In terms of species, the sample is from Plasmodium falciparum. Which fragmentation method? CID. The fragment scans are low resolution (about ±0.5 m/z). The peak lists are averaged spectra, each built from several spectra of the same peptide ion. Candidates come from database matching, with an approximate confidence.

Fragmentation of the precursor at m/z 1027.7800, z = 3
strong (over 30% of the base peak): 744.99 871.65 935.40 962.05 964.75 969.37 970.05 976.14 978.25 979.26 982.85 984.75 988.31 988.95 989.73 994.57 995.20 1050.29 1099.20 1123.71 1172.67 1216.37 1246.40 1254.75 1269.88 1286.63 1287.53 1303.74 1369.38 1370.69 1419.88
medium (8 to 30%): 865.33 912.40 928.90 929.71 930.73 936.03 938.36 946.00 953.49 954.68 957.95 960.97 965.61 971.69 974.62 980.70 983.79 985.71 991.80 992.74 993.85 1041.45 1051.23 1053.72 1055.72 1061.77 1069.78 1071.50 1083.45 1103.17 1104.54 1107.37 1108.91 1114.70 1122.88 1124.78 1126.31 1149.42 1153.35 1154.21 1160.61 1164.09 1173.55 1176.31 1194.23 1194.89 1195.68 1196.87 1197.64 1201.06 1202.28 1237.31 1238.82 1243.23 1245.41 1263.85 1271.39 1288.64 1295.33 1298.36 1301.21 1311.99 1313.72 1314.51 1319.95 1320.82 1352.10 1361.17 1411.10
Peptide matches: {"NETMDFFNDGAAS[Phospho]ISNDQNNSINKLNK": "55%", "NETMDFFNDGAASISNDQNNS[Phospho]INKLNK": "30%", "NETMDFFNDGAASIS[Phospho]NDQNNSINKLNK": "15%"}
Positional isomers that this scan does not fully resolve.
Explained peaks for the leading candidate:
  995.20 precursor-H3PO4 3+
  1419.88 y25 2+
  1172.67 y10 or y21 2+
  1303.74 y23 2+
  1369.38 y24 2+
  984.75 y18 2+
  1246.40 y22 2+
  1099.20 y20 2+
  744.99 y13 2+